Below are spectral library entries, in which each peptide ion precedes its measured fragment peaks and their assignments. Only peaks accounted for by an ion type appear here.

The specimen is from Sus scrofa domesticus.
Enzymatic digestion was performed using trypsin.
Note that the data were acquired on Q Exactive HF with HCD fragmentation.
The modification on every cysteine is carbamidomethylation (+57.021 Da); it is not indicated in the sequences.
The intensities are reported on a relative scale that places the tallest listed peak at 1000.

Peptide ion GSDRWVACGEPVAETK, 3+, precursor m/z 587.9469
644.362:1000 y6
772.376:397 b7
448.242:347 y4
129.103:298 y1-H2O
701.335:263 b6
248.161:258 y2
673.345:229 a6
322.685:226 y6^2
397.208:204 int. EPVA
626.354:194 y6-H2O
830.423:190 y8
989.429:177 b9
133.043:160 imm. C(cam)
602.270:146 b5
1118.463:143 b10
347.104:125 int. CGE
416.186:124 b4
147.113:116 y1
268.165:108 int. PVA
1090.472:99 a10
547.312:90 y5
359.192:88 y3-H2O
377.203:86 y3
961.429:85 a9
932.406:82 b8
Estimated confidence: 99%

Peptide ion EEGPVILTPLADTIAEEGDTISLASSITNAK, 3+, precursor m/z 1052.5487
991.542:1000 y10
791.425:592 y8
720.390:589 y7
433.241:414 y4
839.452:330 b8
904.511:287 y9
633.356:268 y6
494.225:266 b5-H2O
1377.722:253 y14
625.319:241 b6
821.441:237 b8-H2O
738.404:234 b7
1104.627:228 y11
397.208:204 int. PLAD
607.309:186 b6-H2O
332.193:184 y3
1320.698:162 y13
1205.671:152 y12
546.326:143 y5
512.234:119 b5
1336.704:117 b13
1318.690:110 b13-H2O
1506.764:108 y15
218.150:102 y2
597.328:88 a6
611.339:84 int. PLADTI
1520.828:76 b15
254.150:74 int. GPV
496.273:73 y10^2
710.414:72 a7
416.214:72 y4-NH3
315.167:69 y3-NH3
1049.592:68 b10
367.234:68 int. GPVI
1449.792:65 b14
Estimated confidence: 99%